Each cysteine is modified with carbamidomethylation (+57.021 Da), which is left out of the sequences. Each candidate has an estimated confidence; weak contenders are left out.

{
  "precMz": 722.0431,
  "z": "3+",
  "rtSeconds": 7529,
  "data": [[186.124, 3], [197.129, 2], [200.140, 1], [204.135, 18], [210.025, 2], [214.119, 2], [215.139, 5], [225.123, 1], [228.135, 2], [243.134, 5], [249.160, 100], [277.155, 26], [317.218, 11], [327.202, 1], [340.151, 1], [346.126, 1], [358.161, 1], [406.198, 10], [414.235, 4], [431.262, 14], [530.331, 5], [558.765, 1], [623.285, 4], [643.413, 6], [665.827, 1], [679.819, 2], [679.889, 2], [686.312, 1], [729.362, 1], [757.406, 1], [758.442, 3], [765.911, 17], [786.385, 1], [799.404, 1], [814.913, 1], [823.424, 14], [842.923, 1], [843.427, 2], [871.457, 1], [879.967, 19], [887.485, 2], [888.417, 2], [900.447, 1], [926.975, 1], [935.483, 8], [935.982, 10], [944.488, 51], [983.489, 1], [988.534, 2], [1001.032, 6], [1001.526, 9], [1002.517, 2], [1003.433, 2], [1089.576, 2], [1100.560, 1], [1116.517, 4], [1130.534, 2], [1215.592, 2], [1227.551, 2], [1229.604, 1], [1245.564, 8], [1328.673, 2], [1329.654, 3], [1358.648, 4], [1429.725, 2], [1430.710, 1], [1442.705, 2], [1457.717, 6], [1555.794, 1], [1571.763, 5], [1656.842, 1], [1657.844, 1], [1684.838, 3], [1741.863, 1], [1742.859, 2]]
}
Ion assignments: 204.135 is y2, 317.218 is y3, 431.262 is y4, 530.331 is y5, 643.413 is y6, 758.442 is y7, 887.485 is y8, 988.534 is y9, 1089.576 is y10, 679.889 is y12 2+, 765.911 is y14 2+, 823.424 is y15 2+, 879.967 is y16 2+, 944.488 is y17 2+, 1001.032 is y18 2+, 277.155 is b2, 406.198 is b3, 186.124 is y2-H2O, 414.235 is y4-NH3, 814.913 is y15-NH3 2+, 871.457 is y16-NH3 2+, 935.483 is y17-H2O 2+, 935.982 is y17-NH3 2+, 249.160 is a2, 197.129 is LT-H2O internal, 200.140 is NL-CO internal, 214.119 is VN internal, 215.139 is LT internal, 225.123 is IE-H2O internal, 228.135 is NL internal, 243.134 is IE internal, 327.202 is LVN internal, 340.151 is ELD-H2O internal, 346.126 is TED internal, 358.161 is ELD internal, 1001.526 is y18 2+ 13C
Top hit: YIELDGDRLTTEDLVNLGK
Estimated probability: 99%
PTMs: none
Formula: C94H154N24O34
Calculated monoisotopic mass: 2163.1059 Da
Explained intensity: 82%
Cleavages seen: 15 of 18
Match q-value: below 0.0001
Observed mass: 2163.107 Da

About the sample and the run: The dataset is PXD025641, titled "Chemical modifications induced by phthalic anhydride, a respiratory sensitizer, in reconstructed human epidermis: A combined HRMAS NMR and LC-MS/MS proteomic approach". The sample under study is from Homo sapiens. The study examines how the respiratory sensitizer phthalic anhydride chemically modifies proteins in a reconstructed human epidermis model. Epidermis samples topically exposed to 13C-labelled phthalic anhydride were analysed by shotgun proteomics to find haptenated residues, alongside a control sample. Sample details: material: reconstructed human epidermis. Cleavage enzyme: trypsin. The instrument in this experiment was Q Exactive HF.